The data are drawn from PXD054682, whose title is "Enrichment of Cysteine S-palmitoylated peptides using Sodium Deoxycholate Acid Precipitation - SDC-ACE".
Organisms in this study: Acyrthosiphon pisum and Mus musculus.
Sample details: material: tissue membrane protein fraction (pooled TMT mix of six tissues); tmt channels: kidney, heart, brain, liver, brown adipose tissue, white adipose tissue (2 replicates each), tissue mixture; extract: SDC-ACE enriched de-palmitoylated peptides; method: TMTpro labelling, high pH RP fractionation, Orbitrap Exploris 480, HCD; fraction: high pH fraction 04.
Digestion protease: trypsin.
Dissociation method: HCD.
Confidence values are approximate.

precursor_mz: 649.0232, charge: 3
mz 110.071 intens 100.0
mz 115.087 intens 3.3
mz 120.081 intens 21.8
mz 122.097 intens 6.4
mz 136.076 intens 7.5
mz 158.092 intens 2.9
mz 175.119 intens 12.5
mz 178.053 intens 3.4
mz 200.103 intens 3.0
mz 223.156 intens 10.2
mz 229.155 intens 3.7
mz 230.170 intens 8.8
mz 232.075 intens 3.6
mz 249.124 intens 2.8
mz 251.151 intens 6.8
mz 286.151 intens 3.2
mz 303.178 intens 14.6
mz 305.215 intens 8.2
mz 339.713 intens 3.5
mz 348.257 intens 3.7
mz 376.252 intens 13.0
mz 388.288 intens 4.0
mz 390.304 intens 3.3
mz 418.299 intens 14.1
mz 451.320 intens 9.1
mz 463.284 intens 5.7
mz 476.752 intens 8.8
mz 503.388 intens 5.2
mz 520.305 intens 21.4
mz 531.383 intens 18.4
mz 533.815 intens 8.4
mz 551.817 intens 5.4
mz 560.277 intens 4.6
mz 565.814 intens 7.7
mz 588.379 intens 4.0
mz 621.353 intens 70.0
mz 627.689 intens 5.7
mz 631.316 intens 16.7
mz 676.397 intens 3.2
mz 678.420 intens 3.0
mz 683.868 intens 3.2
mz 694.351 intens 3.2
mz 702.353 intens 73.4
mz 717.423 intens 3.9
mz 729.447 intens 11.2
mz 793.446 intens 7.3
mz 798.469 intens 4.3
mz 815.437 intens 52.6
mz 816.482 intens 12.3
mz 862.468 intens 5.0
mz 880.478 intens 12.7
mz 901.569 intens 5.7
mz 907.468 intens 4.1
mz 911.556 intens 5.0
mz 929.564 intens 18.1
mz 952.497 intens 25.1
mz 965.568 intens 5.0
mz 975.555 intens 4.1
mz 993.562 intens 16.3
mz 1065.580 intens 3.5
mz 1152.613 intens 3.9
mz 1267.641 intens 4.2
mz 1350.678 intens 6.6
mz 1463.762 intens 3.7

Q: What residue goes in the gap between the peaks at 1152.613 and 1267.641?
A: Peak-to-peak difference 115.028; matches aspartate (D), residue mass 115.027.

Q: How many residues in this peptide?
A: 14 amino acid residues.

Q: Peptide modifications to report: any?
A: Yes, the peptide carries a TMTpro tag on the N-terminus and oxidation on M3.

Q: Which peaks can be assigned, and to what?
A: 110.071 immonium H | 702.353 y6 | 815.437 y7 | 952.497 y8 | 531.383 b2 | 929.564 b6-CH4SO | 631.316 y5 | 993.562 b6 | 303.178 y2 | 418.299 b1 | 880.478 b5 | 175.119 y1 | 816.482 b5-CH4SO | 729.447 b4-CH4SO | 223.156 internal-LH-CO | 476.752 y8^2 | 305.215 cleaved tag | 565.814 b7^2 | 793.446 b4 | 251.151 internal-LH | 1350.678 y12-CH4SO | 627.689 precursor-CH4SO^3 | 503.388 a2 | 965.568 a6 | 862.468 b5-H2O | 560.277 y4 | 1267.641 y11 | 975.555 b6-H2O | 1152.613 y10 | 1463.762 y13-CH4SO | 1065.580 y9 | 390.304 a1 | 286.151 y2-NH3 | 200.103 internal-AQ | 678.420 b3 | 158.092 y1-NH3

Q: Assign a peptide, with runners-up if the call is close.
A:
* (+304.21)-LIM(+15.99)DSLHIAAQEQR, firm

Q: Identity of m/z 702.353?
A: What appears at m/z 702.353 is y6, namely the last 6 residues (AAQEQR), charge 1+.

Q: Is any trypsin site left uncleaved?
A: No, none.

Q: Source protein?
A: Mitofusin-2 (Mfn2, Q80U63, Mus musculus), residues 374 to 387.

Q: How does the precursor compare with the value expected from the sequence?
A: The calculated m/z is 649.0214, so the error is +2.8 ppm.